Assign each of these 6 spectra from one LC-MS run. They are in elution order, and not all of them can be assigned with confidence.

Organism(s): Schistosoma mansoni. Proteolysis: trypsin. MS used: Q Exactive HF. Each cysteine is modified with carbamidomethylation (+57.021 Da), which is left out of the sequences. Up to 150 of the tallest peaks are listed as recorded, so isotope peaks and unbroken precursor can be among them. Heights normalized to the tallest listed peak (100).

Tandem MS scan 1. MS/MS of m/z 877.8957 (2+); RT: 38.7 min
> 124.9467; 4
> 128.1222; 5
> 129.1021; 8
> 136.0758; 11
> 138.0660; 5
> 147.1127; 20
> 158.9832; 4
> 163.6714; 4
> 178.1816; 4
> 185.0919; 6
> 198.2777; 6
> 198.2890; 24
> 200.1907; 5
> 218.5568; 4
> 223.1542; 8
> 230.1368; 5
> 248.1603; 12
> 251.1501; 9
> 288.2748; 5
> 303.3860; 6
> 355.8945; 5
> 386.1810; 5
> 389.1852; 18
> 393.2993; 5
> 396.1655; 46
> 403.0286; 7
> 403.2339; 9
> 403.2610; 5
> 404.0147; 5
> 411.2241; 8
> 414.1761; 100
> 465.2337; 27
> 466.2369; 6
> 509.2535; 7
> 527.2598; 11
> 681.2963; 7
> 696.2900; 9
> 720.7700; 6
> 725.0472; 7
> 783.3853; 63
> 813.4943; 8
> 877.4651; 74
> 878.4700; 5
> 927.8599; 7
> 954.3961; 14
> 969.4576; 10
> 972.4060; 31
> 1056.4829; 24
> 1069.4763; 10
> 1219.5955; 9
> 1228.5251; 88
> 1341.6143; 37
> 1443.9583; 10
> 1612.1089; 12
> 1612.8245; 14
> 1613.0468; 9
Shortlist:
  EFHLGDSGEPSSTYTK (99%)
PTMs: none; Precursor error: -1.5 ppm; Explained intensity: 60%; Species: Schistosoma mansoni; Order taken from the database: E1-H3, G5-D6, G8-E9, P10-T13
Ions assigned:
y1-H2O	129.10
imm(Y)	136.08
y1	147.11
int(PS)	185.09
int(HL-CO)	223.15
y2	248.16
int(HL)	251.15
a3	386.18
b3-H2O	396.17
y3	411.22
b3	414.18
b4-H2O	509.25
b4	527.26
b6-H2O	681.30
y7	783.39
b9-H2O	954.40
y9	969.46
b9	972.41
y10	1056.48
y12	1228.53
y13	1341.61

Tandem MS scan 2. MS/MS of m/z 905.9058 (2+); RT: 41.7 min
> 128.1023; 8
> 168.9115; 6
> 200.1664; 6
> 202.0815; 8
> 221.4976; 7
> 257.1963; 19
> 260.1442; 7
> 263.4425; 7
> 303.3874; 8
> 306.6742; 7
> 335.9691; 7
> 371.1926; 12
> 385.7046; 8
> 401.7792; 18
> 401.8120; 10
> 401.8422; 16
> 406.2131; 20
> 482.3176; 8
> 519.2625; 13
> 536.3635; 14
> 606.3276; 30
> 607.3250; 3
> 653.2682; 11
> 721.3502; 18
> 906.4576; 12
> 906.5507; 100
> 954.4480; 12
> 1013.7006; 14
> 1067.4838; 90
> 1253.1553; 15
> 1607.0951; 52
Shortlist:
  SNNNNTVNTMDSLCVK (90%)
PTMs: only the fixed ones; Precursor error: -0.8 ppm; Explained intensity: 29%; Species: Schistosoma mansoni; Order taken from the database: S1-N2, N3-V7, N8-M10, S12-L13, C14-K16
Ions assigned:
b2	202.08
y3	406.21
y5	606.33
y6	721.35
y9	1067.48

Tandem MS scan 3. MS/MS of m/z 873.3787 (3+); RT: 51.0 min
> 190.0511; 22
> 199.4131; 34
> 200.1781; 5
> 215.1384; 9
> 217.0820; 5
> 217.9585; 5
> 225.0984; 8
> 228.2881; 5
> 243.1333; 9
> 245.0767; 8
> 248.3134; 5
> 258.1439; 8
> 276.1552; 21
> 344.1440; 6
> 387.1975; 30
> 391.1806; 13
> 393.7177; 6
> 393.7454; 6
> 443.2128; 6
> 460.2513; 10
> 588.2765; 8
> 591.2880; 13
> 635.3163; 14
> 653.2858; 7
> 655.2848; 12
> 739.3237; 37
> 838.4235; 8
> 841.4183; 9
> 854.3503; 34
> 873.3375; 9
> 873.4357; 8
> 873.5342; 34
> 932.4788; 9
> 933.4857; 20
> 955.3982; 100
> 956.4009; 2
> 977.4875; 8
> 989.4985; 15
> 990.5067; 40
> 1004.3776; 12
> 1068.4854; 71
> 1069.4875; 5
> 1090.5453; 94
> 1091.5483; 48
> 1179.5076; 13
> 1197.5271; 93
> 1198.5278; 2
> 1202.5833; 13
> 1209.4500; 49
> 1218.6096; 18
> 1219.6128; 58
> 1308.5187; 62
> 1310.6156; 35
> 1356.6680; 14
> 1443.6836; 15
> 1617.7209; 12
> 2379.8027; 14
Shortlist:
  TGSGSSDGSDKDDVIELTDSNFDEK (90%)
PTMs: none; Precursor error: -0.3 ppm; Explained intensity: 47%; Species: Schistosoma mansoni; Order taken from the database: T1-D13, S20-F22, E24-K25
Ions assigned:
int(LT)	215.14
int(TD)	217.08
int(IE)	243.13
int(DE)	245.08
y2-H2O	258.14
y2	276.16
y3	391.18
int(DDVI)	443.21
y6	739.32
y7	854.35
y8	955.40
y8 M+1	956.40
y9	1068.49
y9 M+1	1069.49
y10-H2O	1179.51
y10	1197.53
y10 M+1	1198.53
b13	1209.45
b14	1308.52
y11	1310.62

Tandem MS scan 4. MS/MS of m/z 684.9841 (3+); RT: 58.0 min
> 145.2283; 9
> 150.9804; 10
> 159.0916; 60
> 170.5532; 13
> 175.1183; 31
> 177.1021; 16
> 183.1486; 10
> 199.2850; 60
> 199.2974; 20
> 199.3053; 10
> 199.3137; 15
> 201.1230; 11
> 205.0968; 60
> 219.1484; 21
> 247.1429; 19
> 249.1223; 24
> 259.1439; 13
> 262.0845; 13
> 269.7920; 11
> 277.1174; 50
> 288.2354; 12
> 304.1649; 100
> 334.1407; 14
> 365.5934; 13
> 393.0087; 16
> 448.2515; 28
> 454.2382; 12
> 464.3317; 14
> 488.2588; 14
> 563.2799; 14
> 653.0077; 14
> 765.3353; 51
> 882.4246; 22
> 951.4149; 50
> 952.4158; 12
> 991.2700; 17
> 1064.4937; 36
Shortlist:
  ISTDEENSLIWSDDSVSR (90%)
PTMs: none; Precursor error: +1.0 ppm; Explained intensity: 32%; Species: Schistosoma mansoni; Order taken from the database: I1-S2, T3-L9, S12-D13, S15-S17
Ions assigned:
imm(W)	159.09
y1	175.12
b2	201.12
y4	448.25
y5	563.28
y7	765.34
y8	951.41
y8 M+1	952.42
y9	1064.49

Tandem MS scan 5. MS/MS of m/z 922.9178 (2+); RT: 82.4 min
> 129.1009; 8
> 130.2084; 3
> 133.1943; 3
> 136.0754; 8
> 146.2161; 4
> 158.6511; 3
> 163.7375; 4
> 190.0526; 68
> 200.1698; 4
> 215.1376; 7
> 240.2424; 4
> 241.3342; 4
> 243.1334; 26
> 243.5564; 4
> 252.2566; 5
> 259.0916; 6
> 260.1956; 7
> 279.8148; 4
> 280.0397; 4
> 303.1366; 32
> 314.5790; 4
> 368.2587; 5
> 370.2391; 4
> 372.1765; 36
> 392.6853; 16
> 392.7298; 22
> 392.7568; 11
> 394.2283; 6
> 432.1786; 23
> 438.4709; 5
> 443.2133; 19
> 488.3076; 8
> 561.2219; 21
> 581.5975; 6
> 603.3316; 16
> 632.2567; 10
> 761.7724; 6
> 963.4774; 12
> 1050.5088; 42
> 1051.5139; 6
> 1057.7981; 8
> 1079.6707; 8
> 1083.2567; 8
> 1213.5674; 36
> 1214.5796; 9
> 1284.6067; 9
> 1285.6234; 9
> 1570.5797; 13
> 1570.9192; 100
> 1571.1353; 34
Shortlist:
  (ac)-M(ox)LEEAYSCTVDDILK (99%)
PTMs: acetylation on the N-terminus and oxidation on M1; Precursor error: -0.5 ppm; Explained intensity: 57%; Species: Schistosoma mansoni; Order taken from the database: C8-V10, D12-I13, L14-K15
Ions assigned:
y1-H2O	129.10
imm(Y)	136.08
b1	190.05
int(LE-CO)	215.14
int(LE)	243.13
int(EE)	259.09
y2	260.20
b2	303.14
int(LEE)	372.18
b3	432.18
int(LEEA)	443.21
y4	488.31
b4	561.22
y5	603.33
b5	632.26
y8	963.48
y9	1050.51
y9 M+1	1051.51
y10	1213.57
y10 M+1	1214.58
y11	1284.61

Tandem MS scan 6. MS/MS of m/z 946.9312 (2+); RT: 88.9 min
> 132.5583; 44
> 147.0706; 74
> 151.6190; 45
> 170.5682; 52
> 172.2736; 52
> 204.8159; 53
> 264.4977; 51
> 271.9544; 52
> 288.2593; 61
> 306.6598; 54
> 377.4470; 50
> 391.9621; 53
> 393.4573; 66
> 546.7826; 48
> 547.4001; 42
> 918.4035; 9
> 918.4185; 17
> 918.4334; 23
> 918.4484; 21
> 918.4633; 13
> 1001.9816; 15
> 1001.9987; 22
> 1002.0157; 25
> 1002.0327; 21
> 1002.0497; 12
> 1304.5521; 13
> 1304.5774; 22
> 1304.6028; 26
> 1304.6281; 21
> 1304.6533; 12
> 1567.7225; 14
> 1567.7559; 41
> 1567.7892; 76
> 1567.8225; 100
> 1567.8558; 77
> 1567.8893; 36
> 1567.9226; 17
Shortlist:
  CWLEDGTLVDDVEDVK (60%)
  other (40%)
Ions assigned:
y8	918.45
b11	1304.55
y12	1304.63